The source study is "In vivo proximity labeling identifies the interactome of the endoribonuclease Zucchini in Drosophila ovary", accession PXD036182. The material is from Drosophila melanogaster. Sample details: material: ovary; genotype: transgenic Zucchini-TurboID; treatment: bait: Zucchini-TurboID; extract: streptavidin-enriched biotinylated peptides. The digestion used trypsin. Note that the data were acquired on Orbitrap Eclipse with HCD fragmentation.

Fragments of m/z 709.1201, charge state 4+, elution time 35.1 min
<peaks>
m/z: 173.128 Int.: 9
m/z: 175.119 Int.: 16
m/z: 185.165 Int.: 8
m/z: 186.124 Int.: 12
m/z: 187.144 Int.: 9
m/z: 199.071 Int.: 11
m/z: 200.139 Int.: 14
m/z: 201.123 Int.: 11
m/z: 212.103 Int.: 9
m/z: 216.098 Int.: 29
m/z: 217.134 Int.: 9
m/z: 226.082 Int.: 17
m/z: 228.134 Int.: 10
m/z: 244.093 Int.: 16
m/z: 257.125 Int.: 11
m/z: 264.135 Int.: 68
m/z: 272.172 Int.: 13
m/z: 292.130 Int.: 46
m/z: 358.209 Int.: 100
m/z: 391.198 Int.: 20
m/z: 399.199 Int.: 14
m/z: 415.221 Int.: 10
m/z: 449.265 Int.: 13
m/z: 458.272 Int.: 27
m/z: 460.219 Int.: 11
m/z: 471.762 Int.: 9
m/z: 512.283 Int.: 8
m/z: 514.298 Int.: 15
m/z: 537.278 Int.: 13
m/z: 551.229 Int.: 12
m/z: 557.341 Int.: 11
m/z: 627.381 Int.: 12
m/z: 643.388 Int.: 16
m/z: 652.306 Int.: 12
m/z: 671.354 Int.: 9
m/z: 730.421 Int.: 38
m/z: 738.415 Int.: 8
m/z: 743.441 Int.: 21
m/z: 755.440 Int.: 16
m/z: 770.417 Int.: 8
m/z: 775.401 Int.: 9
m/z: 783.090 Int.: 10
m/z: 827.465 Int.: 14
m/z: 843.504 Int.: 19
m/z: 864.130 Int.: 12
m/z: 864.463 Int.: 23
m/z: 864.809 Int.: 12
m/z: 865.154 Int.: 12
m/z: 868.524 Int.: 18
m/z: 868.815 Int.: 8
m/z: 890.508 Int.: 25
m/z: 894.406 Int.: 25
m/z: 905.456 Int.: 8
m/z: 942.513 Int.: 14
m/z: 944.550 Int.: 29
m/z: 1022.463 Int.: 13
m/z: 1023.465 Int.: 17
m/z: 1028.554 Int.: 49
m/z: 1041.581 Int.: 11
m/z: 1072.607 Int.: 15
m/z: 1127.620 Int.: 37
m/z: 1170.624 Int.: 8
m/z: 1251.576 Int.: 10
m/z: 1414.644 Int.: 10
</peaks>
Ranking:
1. NEPFTNRVNIVESNFQTISGKPVSR (90%)
Elemental formula: C123H197N37O40; Mass error: -0.2 ppm; Cleavages seen: 9 of 24; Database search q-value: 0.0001; Precursor neutral mass: 2832.451 Da
Annotated peaks: 358.209 [y10+++]; 730.421 [y7]; 944.550 [y9]; 216.098 [a2]; 458.272 [y4]; 864.463 [y23+++ isotope]; 843.504 [y8]; 226.082 [b2-H2O]; 175.119 [y1]; 643.388 [y6]; 244.093 [b2]; 1072.607 [y10]; 864.130 [y23+++]; 460.219 [int(PFTN)]; 775.401 [y14++]
Probable co-eluting peptide: GAQAAIVVYDIQNQDSFQR, charge 3, m/z 708.35; its peaks: 257.125 [b3]; 399.199 [b5]; 512.283 [b6]; 537.278 [y4]; 652.306 [y5]; 894.406 [y7]; 1022.463 [y8]